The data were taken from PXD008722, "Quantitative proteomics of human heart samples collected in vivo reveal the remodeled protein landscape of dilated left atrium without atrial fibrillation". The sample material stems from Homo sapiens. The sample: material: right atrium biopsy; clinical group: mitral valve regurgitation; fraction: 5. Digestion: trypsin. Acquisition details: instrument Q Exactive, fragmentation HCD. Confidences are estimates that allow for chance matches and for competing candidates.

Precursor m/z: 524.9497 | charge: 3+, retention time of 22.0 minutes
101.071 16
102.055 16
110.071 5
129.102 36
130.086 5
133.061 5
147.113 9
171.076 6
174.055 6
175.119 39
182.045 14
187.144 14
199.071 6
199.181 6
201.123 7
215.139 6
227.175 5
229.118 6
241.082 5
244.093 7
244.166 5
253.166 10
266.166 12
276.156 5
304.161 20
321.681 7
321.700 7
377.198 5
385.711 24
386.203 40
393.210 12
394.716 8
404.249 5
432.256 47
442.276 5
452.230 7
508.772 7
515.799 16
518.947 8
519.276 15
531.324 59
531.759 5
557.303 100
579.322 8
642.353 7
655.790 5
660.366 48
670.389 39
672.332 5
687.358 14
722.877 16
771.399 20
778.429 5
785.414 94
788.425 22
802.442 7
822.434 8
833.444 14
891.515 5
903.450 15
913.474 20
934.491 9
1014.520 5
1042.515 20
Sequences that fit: {"LRATDLDQEVKER": "99%"}
Mods: none
Chemical formula: C65H113N21O24
Calculated mass: 1571.8267 Da
Matched intensity: 74%
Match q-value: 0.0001
Protein match: Cullin-associated NEDD8-dissociated protein 2 (CAND2, O75155)
Location: 578-590
Organism: Homo sapiens
Explained peaks:
175.119 → y1+
304.161 → y2+
432.256 → y3+
531.324 → y4+
266.166 → y4++
660.366 → y5+
788.425 → y6+
394.716 → y6++
903.450 → y7+
452.230 → y7++
508.772 → y8++
442.276 → b4+
557.303 → b5+
670.389 → b6+
785.414 → b7+
393.210 → b7++
913.474 → b8+
1042.515 → b9+
642.353 → y5-H2O+
321.681 → y5-H2O++
771.399 → y6-NH3+
385.711 → y6-H2O++
386.203 → y6-NH3++
253.166 → b2-NH3+
1014.520 → a9+
518.947 → p-H2O+++
519.276 → p-NH3+++
201.123 → internal DL-CO
229.118 → internal DL
244.093 → internal DQ
101.071 → imm Q
102.055 → imm E